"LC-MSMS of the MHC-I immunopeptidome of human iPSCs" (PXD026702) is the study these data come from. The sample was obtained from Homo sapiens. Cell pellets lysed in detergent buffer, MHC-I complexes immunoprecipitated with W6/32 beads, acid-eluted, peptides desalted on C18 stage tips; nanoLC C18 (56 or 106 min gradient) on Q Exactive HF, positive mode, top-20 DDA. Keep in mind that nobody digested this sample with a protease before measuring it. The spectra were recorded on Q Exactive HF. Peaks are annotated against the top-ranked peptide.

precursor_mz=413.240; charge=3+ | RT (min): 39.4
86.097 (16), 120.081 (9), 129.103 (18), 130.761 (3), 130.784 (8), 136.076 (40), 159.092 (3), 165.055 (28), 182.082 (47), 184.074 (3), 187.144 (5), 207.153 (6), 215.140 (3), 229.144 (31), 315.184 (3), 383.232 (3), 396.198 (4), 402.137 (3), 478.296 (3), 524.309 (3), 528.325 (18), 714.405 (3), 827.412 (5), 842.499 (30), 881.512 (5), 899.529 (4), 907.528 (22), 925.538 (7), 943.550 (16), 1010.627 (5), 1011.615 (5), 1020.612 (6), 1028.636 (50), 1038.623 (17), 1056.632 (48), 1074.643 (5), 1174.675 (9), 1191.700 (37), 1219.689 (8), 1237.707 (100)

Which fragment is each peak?
182.08 y1 +Y; 524.31 y4 +KTL; 207.15 b3++ +RKK; 528.33 b4 +D; 714.41 b5 +W; 842.50 b6 +K; 943.55 b7 +T; 1056.63 b8 +L; 925.54 b7-H2O; 1038.62 b8-H2O; 1028.64 a8; 1237.71 precursor; 86.10 Imm-L/I; 136.08 Imm-Y; 159.09 Imm-W

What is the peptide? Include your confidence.
RKKDWKTLY
Est. probability: 99%
Not ruled out: none